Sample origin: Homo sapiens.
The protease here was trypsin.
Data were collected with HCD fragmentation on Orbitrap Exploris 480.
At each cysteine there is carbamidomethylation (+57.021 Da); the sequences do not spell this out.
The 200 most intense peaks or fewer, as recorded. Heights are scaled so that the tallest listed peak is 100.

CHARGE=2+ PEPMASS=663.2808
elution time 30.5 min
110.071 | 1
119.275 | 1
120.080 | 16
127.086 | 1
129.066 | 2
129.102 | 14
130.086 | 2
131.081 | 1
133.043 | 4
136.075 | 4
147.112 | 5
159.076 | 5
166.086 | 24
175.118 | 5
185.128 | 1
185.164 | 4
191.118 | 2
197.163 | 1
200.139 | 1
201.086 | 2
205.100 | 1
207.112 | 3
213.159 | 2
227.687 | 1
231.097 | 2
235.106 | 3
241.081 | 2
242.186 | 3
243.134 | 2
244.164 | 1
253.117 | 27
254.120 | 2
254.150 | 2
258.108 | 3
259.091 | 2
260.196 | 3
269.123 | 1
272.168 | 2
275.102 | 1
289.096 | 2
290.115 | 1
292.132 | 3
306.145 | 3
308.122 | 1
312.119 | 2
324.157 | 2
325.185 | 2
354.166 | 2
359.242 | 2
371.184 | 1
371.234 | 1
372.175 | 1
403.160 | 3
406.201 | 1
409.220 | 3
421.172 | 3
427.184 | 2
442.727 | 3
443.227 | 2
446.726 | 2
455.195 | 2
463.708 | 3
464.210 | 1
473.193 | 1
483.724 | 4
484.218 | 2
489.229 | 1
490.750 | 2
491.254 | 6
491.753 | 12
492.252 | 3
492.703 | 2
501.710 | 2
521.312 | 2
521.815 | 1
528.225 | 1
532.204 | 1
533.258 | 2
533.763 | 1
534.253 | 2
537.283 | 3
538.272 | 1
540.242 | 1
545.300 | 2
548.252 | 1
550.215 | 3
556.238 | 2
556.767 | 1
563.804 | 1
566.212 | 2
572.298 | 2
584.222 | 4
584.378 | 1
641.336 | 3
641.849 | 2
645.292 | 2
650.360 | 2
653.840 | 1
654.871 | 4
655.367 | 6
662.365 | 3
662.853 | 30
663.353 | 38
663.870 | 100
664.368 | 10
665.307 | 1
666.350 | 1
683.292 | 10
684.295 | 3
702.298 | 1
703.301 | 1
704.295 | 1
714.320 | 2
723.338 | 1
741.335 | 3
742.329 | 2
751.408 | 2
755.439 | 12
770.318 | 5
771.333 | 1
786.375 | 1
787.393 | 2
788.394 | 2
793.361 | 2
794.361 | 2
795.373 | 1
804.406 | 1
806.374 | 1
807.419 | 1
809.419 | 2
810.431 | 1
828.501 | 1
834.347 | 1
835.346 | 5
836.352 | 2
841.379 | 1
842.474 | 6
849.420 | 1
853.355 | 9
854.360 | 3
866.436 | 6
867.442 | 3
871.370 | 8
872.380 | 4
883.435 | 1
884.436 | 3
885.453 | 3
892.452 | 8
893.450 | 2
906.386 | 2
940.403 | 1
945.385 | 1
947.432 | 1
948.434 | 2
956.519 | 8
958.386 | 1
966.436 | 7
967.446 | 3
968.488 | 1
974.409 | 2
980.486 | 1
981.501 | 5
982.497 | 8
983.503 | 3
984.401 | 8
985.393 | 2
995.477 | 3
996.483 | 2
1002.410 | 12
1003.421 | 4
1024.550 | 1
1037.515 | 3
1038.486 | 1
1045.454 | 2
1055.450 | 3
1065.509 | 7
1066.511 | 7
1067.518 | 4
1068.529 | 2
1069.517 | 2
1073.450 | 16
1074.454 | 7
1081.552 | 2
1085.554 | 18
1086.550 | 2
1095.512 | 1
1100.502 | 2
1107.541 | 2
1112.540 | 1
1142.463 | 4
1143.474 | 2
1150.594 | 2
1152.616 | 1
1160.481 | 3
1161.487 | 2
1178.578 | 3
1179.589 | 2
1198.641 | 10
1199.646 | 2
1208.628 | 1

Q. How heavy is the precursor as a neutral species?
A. Neutral mass: 1324.547 Da; formula: (m/z − 1.00728) × 2.

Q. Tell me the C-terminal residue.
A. Phenylalanine (F)

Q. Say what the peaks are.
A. 110.071 [imm(H)] | 120.080 [imm(F)] | 129.066 [b2+] | 133.043 [imm(C(cam))] | 166.086 [y1+] | 235.106 [y2-H2O+] | 253.117 [y2+] | 254.120 [y2+ 13C] | 289.096 [b3+] | 290.115 [MAS internal] | 306.145 [y3-H2O+] | 324.157 [y3+] | 427.184 [b9-H2O++] | 455.195 [y4+] | 483.724 [y9++] | 492.703 [b10-H2O++] | 501.710 [b10++] | 528.225 [b11-H2O++] | 556.238 [y5+] | 566.212 [b6-H2O+] | 584.222 [b6+] | 683.292 [b7+] | 684.295 [b7+ 13C] | 742.329 [a8+] | 770.318 [b8+] | 853.355 [b9-H2O+] | 854.360 [b9-H2O+ 13C] | 871.370 [b9+] | 872.380 [b9+ 13C] | 966.436 [y9+] | 967.446 [y9+ 13C] | 974.409 [a10+] | 984.401 [b10-H2O+] | 1002.410 [b10+] | 1003.421 [b10+ 13C] | 1045.454 [a11+] | 1073.450 [b11+] | 1074.454 [b11+ 13C] | 1142.463 [b12-H2O+] | 1143.474 [b12-H2O+ 13C] | 1160.481 [b12+] | 1161.487 [b12+ 13C]

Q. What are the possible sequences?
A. GACASHVSTMASF, 0.99

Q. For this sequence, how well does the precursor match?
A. Calculation gives m/z 663.2843, hence an error of -5.2 ppm.